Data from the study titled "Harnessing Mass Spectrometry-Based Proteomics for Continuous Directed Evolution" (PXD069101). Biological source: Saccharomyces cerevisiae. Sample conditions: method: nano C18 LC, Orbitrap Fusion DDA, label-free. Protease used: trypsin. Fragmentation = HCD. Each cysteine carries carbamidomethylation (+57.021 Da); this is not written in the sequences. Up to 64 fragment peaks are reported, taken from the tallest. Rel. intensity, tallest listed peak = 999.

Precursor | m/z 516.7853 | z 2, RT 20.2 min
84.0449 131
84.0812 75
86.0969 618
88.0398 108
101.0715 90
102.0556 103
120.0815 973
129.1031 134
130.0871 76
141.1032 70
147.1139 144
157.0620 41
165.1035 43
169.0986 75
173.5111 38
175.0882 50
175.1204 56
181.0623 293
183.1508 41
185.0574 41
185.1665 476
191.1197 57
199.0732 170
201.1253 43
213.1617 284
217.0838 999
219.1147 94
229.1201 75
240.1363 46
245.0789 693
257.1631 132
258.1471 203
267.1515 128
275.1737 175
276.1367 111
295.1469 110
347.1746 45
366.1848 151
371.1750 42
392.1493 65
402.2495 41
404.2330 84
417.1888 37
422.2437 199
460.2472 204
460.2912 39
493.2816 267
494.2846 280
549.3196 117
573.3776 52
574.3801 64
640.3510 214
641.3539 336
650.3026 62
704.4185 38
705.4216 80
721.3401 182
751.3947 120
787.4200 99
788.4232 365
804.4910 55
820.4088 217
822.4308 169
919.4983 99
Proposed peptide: VLVAMDWAK - 0.99
Modified residues: none
Molecular formula: C48H77N11O12S
Error: +8.4 ppm
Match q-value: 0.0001
Protein match: External NADH-ubiquinone oxidoreductase 1, mitochondrial (NDE1, P40215)
Species: Saccharomyces cerevisiae
Observed mass: 1031.556 Da
Ion assignments: 84.0812 [immonium K-NH3] | 86.0969 [immonium L/I] | 88.0398 [immonium D] | 129.1031 [y1-H2O] | 130.0871 [y1-NH3] | 147.1139 [y1] | 185.1665 [a2] | 201.1253 [y2-NH3] | 213.1617 [b2] | 404.2330 [y3] | 650.3026 [y5] | 721.3401 [y6] | 820.4088 [y7]
Another precursor seems to contribute: DEFFAFQK/2 at m/z 516.25, with 245.0789 [b2] | 275.1737 [y2] | 392.1493 [b3] | 422.2437 [y3] | 493.2816 [y4] | 640.3510 [y5] | 787.4200 [y6]